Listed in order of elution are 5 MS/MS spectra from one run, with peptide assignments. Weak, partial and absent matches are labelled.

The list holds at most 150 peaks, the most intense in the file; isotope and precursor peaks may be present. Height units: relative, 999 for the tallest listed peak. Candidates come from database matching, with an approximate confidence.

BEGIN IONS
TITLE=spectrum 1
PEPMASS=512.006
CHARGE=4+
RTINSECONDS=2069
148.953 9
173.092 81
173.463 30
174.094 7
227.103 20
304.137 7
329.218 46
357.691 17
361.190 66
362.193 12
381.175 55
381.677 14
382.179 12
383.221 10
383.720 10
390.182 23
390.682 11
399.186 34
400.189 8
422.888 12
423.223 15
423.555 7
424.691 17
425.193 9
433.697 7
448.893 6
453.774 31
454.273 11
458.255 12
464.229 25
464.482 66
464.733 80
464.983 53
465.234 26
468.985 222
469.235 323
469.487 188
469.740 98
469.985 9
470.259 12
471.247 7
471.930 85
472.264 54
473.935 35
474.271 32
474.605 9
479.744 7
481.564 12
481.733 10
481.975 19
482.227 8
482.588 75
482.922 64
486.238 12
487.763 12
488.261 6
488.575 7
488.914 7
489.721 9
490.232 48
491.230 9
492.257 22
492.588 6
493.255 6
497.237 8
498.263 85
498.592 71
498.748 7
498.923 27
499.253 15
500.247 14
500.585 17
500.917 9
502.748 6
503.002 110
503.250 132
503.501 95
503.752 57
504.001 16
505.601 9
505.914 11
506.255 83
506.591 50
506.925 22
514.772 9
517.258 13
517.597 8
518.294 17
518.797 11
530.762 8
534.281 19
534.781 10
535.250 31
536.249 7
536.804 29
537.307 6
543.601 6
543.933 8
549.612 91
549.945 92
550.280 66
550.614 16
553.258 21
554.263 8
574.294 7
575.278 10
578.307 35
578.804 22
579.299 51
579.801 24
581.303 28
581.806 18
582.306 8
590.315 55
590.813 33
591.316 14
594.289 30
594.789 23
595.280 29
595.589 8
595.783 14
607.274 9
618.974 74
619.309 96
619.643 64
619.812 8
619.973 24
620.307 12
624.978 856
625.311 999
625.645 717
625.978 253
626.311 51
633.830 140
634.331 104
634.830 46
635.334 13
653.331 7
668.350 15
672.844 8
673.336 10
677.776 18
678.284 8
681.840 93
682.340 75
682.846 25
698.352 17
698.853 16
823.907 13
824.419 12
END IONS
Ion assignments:
| m/z | ion |
|---|---|
| 590.315 | y11++ |
| 633.830 | y12++ |
| 422.888 | y12+++ |
| 698.352 | y13++ |
| 517.258 | y15+++ |
| 823.907 | y16++ |
| 549.612 | y16+++ |
| 624.978 | y18+++ |
| 468.985 | y18++++ |
| 173.092 | b2+ |
| 399.186 | b4+ |
| 553.258 | b6+ |
| 329.218 | y3-H2O+ |
| 653.331 | y6-NH3+ |
| 581.303 | y11-H2O++ |
| 381.175 | b4-H2O+ |
| 535.250 | b6-H2O+ |
| 682.340 | p+++ |
| 227.103 | PE internal |
| 607.274 | PEPGPE internal |
| 174.094 | b2+ 13C |
| 382.179 | b4-H2O+ 13C |
| 400.189 | b4+ 13C |
| 423.223 | y12+++ 13C |
| 423.555 | y12+++ 13C2 |
| 469.235 | y18++++ 13C |
| 469.487 | y18++++ 13C2 |
| 469.740 | y18++++ 13C3 |
| 517.597 | y15+++ 13C |
| 536.249 | b6-H2O+ 13C |
| 549.945 | y16+++ 13C |
| 550.280 | y16+++ 13C2 |
| 550.614 | y16+++ 13C3 |
| 554.263 | b6+ 13C |
| 581.806 | y11-H2O++ 13C |
| 582.306 | y11-H2O++ 13C2 |
| 590.813 | y11++ 13C |
| 591.316 | y11++ 13C2 |
| 625.311 | y18+++ 13C |
| 625.645 | y18+++ 13C2 |
| 625.978 | y18+++ 13C3 |
| 634.331 | y12++ 13C |
| 634.830 | y12++ 13C2 |
| 635.334 | y12++ 13C3 |
| 698.853 | y13++ 13C |
Candidate sequences:
1. ATPEPGPESGQAPRGEHTVK, probability 0.90
Modifications: none | Calculated monoisotopic mass: 2043.9974 Da | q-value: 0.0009 | Protein's organism: Mus musculus | Observed mass: 2043.995 Da

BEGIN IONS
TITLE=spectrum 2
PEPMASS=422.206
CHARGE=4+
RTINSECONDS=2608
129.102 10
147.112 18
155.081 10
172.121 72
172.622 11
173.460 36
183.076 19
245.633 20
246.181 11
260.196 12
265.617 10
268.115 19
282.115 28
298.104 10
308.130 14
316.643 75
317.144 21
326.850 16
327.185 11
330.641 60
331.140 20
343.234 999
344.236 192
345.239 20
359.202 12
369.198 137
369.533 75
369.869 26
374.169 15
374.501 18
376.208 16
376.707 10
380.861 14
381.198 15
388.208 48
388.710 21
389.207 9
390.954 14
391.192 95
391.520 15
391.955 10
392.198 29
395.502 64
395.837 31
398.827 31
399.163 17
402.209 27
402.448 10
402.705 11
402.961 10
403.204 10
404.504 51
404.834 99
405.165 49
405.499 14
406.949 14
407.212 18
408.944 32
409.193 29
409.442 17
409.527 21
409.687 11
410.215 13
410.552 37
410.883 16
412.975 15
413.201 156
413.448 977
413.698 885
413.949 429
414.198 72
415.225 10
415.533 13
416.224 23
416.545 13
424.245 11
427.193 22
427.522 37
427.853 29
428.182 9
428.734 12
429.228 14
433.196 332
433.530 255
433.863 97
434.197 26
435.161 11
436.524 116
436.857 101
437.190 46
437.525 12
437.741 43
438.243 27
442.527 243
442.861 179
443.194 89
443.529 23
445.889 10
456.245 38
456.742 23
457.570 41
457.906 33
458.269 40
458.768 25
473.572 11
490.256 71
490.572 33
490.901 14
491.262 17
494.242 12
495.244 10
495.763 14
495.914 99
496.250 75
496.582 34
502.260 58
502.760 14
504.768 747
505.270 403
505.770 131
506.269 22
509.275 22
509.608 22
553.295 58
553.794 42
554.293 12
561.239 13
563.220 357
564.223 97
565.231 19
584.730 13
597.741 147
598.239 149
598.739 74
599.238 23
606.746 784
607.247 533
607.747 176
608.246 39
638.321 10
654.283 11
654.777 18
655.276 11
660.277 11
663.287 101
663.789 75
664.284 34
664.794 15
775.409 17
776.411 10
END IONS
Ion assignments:
| m/z | ion |
|---|---|
| 147.112 | y1+ |
| 246.181 | y2+ |
| 343.234 | y3+ |
| 172.121 | y3++ |
| 359.202 | y6++ |
| 456.245 | y8++ |
| 504.768 | y9++ |
| 553.295 | y10++ |
| 369.198 | y10+++ |
| 457.570 | y12+++ |
| 495.914 | y13+++ |
| 129.102 | y1-H2O+ |
| 495.763 | y9-H2O++ |
| 183.076 | b2-H2O+ |
| 298.104 | b3-H2O+ |
| 435.161 | b4-H2O+ |
| 563.220 | b5-H2O+ |
| 282.115 | b5-H2O++ |
| 660.277 | b6-H2O+ |
| 330.641 | b6-H2O++ |
| 606.746 | b11-H2O++ |
| 663.287 | b12-H2O++ |
| 155.081 | PG internal |
| 172.622 | y3++ 13C |
| 331.140 | b6-H2O++ 13C |
| 344.236 | y3+ 13C |
| 345.239 | y3+ 13C2 |
| 369.533 | y10+++ 13C |
| 369.869 | y10+++ 13C2 |
| 456.742 | y8++ 13C |
| 457.906 | y12+++ 13C |
| 496.250 | y13+++ 13C |
| 496.582 | y13+++ 13C2 |
| 505.270 | y9++ 13C |
| 505.770 | y9++ 13C2 |
| 506.269 | y9++ 13C3 |
| 553.794 | y10++ 13C |
| 554.293 | y10++ 13C2 |
| 564.223 | b5-H2O+ 13C |
| 565.231 | b5-H2O+ 13C2 |
| 607.247 | b11-H2O++ 13C |
| 607.747 | b11-H2O++ 13C2 |
| 608.246 | b11-H2O++ 13C3 |
| 663.789 | b12-H2O++ 13C |
Candidate sequences:
1. EADHQPPGHC(+57.02)TLPVK, probability 0.99
Modifications: carbamidomethylation on C10 | Calculated monoisotopic mass: 1684.7991 Da | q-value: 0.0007 | Protein's organism: Mus musculus | Observed mass: 1684.795 Da

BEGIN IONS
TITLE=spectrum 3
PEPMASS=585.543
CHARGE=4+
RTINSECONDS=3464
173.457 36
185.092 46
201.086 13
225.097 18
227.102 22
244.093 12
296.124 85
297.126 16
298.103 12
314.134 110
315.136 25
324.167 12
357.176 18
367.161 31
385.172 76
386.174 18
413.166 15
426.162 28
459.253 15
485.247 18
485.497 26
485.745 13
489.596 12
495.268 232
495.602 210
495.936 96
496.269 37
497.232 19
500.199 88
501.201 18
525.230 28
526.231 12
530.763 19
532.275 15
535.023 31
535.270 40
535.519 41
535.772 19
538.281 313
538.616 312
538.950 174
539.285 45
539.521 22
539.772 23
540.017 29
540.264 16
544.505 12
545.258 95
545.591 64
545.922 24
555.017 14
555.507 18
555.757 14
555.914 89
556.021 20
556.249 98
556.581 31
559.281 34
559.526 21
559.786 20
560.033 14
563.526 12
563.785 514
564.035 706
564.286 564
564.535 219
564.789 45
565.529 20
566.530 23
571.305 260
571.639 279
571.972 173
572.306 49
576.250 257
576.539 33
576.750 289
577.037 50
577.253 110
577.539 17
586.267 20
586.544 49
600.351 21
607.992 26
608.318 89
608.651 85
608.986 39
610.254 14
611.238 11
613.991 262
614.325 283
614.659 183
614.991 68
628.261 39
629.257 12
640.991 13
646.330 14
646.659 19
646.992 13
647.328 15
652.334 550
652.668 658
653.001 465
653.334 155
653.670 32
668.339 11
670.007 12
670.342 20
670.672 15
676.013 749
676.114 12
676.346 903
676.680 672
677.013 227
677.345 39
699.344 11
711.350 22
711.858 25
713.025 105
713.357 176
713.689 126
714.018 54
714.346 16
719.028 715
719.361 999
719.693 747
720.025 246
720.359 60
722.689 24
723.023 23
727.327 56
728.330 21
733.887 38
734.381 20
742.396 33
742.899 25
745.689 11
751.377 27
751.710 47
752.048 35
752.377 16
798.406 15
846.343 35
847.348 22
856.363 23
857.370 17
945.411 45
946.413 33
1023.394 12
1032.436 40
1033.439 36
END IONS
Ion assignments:
| m/z | ion |
|---|---|
| 600.351 | y5+ |
| 742.396 | y13++ |
| 495.268 | y13+++ |
| 538.281 | y14+++ |
| 571.305 | y15+++ |
| 613.991 | y16+++ |
| 652.334 | y17+++ |
| 676.013 | y18+++ |
| 719.028 | y19+++ |
| 539.521 | y19++++ |
| 751.377 | y20+++ |
| 563.785 | y20++++ |
| 185.092 | b2+ |
| 314.134 | b3+ |
| 385.172 | b4+ |
| 500.199 | b5+ |
| 628.261 | b6+ |
| 727.327 | b7+ |
| 856.363 | b8+ |
| 733.887 | y13-NH3++ |
| 798.406 | y14-NH3++ |
| 296.124 | b3-H2O+ |
| 367.161 | b4-H2O+ |
| 357.176 | a4+ |
| 201.086 | EA internal |
| 227.102 | PE internal |
| 244.093 | DQ internal |
| 413.166 | PEAD internal |
| 297.126 | b3-H2O+ 13C |
| 315.136 | b3+ 13C |
| 386.174 | b4+ 13C |
| 495.602 | y13+++ 13C |
| 495.936 | y13+++ 13C2 |
| 496.269 | y13+++ 13C3 |
| 501.201 | b5+ 13C |
| 538.616 | y14+++ 13C |
| 538.950 | y14+++ 13C2 |
| 539.285 | y14+++ 13C3 |
| 539.772 | y19++++ 13C |
| 540.017 | y19++++ 13C2 |
| 540.264 | y19++++ 13C3 |
| 564.035 | y20++++ 13C |
| 564.286 | y20++++ 13C2 |
| 564.535 | y20++++ 13C3 |
| 571.639 | y15+++ 13C |
| 571.972 | y15+++ 13C2 |
| 572.306 | y15+++ 13C3 |
| 614.325 | y16+++ 13C |
| 614.659 | y16+++ 13C2 |
| 614.991 | y16+++ 13C3 |
| 652.668 | y17+++ 13C |
| 653.001 | y17+++ 13C2 |
| 653.334 | y17+++ 13C3 |
| 676.346 | y18+++ 13C |
| 676.680 | y18+++ 13C2 |
| 677.013 | y18+++ 13C3 |
| 719.361 | y19+++ 13C |
| 719.693 | y19+++ 13C2 |
| 720.025 | y19+++ 13C3 |
| 728.330 | b7+ 13C |
| 742.899 | y13++ 13C |
| 751.710 | y20+++ 13C |
| 752.048 | y20+++ 13C2 |
| 752.377 | y20+++ 13C3 |
| 857.370 | b8+ 13C |
Candidate sequences:
1. SPEADQVEPAC(+57.02)GVSRRPSLQR, probability 0.99
Modifications: carbamidomethylation on C11 | Calculated monoisotopic mass: 2338.1448 Da | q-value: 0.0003 | Protein's organism: Mus musculus | Observed mass: 2338.143 Da

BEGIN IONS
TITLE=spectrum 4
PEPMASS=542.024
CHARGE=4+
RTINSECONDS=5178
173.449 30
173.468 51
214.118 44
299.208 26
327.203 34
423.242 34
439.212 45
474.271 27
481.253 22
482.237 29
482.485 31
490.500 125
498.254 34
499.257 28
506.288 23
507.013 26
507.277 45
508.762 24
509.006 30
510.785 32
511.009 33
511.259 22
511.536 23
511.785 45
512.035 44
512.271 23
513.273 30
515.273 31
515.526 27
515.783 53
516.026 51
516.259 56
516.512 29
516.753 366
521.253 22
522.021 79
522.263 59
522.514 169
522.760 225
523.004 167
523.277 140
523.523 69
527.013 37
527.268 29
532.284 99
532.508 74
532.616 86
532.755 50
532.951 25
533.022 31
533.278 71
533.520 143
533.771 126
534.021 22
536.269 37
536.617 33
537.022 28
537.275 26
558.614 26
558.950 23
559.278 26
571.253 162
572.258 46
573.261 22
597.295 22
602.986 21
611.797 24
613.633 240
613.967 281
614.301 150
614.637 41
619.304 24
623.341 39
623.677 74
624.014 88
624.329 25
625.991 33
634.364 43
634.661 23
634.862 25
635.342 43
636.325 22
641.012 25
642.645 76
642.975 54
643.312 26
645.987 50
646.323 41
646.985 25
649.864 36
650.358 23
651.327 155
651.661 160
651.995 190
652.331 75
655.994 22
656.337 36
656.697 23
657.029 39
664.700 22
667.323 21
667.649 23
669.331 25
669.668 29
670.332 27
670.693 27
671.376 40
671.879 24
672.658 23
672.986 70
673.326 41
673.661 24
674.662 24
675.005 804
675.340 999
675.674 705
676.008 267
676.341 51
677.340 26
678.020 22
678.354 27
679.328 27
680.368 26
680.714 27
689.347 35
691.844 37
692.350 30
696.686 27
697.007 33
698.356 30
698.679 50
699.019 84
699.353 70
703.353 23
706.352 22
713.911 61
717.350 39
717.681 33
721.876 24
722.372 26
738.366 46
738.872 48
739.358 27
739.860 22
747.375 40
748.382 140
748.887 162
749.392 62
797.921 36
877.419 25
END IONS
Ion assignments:
| m/z | ion |
|---|---|
| 571.253 | y4+ |
| 613.633 | y15+++ |
| 651.327 | y16+++ |
| 675.005 | y17+++ |
| 698.679 | y18+++ |
| 214.118 | b3+ |
| 327.203 | b4+ |
| 691.844 | b13++ |
| 748.382 | b14++ |
| 797.921 | b15++ |
| 532.284 | b15+++ |
| 597.295 | y9-H2O++ |
| 619.304 | b12-NH3++ |
| 299.208 | a4+ |
| 532.616 | b15+++ 13C |
| 532.951 | b15+++ 13C2 |
| 572.258 | y4+ 13C |
| 573.261 | y4+ 13C2 |
| 613.967 | y15+++ 13C |
| 614.301 | y15+++ 13C2 |
| 614.637 | y15+++ 13C3 |
| 651.661 | y16+++ 13C |
| 651.995 | y16+++ 13C2 |
| 652.331 | y16+++ 13C3 |
| 675.340 | y17+++ 13C |
| 675.674 | y17+++ 13C2 |
| 676.008 | y17+++ 13C3 |
| 692.350 | b13++ 13C |
| 699.019 | y18+++ 13C |
| 699.353 | y18+++ 13C2 |
| 748.887 | b14++ 13C |
| 749.392 | b14++ 13C2 |
Candidate sequences:
1. AAALGRVEADHYQLVYTC(+57.02)K, probability 0.80
Observed mass: 2164.067 Da

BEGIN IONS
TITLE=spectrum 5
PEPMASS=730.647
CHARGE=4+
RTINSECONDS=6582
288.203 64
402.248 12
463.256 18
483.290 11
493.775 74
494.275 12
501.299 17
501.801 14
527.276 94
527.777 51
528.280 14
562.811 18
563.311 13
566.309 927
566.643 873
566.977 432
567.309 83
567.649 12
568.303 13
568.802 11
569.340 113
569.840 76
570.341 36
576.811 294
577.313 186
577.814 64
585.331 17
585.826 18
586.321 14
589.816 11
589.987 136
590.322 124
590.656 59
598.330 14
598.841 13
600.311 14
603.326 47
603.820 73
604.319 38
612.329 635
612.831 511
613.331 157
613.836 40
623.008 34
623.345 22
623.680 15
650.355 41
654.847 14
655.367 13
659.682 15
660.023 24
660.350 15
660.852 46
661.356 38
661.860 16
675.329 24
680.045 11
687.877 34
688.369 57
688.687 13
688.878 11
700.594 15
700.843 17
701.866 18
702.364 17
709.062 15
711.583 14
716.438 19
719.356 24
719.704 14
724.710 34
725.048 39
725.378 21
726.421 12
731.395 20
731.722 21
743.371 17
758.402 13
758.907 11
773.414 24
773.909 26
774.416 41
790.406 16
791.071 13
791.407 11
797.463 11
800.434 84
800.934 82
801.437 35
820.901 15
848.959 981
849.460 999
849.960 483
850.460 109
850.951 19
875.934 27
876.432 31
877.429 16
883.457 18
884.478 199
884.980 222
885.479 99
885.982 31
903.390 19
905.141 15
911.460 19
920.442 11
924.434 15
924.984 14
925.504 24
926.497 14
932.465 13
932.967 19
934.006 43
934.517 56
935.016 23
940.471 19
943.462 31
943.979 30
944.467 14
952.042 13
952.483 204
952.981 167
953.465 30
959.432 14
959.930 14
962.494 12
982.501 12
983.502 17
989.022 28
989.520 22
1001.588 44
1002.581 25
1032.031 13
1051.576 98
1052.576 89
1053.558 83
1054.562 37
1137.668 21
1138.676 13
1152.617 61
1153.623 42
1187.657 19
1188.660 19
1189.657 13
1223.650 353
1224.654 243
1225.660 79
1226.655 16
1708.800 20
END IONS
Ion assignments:
| m/z | ion |
|---|---|
| 589.816 | y11++ |
| 687.877 | y13++ |
| 800.434 | y15++ |
| 848.959 | y16++ |
| 566.309 | y16+++ |
| 884.478 | y17++ |
| 589.987 | y17+++ |
| 934.006 | y18++ |
| 623.008 | y18+++ |
| 600.311 | b5+ |
| 940.471 | b8+ |
| 1053.558 | b9+ |
| 527.276 | b9++ |
| 1152.617 | b10+ |
| 576.811 | b10++ |
| 1223.650 | b11+ |
| 612.329 | b11++ |
| 660.852 | b12++ |
| 773.414 | b14++ |
| 925.504 | y18-NH3++ |
| 568.303 | b10-NH3++ |
| 603.326 | b11-H2O++ |
| 603.820 | b11-NH3++ |
| 527.777 | b9++ 13C |
| 528.280 | b9++ 13C2 |
| 566.643 | y16+++ 13C |
| 566.977 | y16+++ 13C2 |
| 567.309 | y16+++ 13C3 |
| 568.802 | b10-NH3++ 13C |
| 577.313 | b10++ 13C |
| 577.814 | b10++ 13C2 |
| 590.322 | y17+++ 13C |
| 590.656 | y17+++ 13C2 |
| 604.319 | b11-NH3++ 13C |
| 612.831 | b11++ 13C |
| 613.331 | b11++ 13C2 |
| 613.836 | b11++ 13C3 |
| 623.345 | y18+++ 13C |
| 623.680 | y18+++ 13C2 |
| 661.356 | b12++ 13C |
| 661.860 | b12++ 13C2 |
| 773.909 | b14++ 13C |
| 774.416 | b14++ 13C2 |
| 800.934 | y15++ 13C |
| 801.437 | y15++ 13C2 |
| 849.460 | y16++ 13C |
| 849.960 | y16++ 13C2 |
| 850.460 | y16++ 13C3 |
| 884.980 | y17++ 13C |
| 885.479 | y17++ 13C2 |
| 885.982 | y17++ 13C3 |
| 1054.562 | b9+ 13C |
| 1153.623 | b10+ 13C |
| 1224.654 | b11+ 13C |
| 1225.660 | b11+ 13C2 |
| 1226.655 | b11+ 13C3 |
Candidate sequences:
1. RLNSEPWGLVAPPQPVPPAEGRPGLER, probability 0.90
Modifications: none | Calculated monoisotopic mass: 2918.5515 Da | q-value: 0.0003 | Protein's organism: Mus musculus | Observed mass: 2918.559 Da

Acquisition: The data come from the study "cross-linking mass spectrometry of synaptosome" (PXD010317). Sample source (organism): Mus musculus. Digest: trypsin. Data were collected with CID fragmentation on LTQ Orbitrap Elite.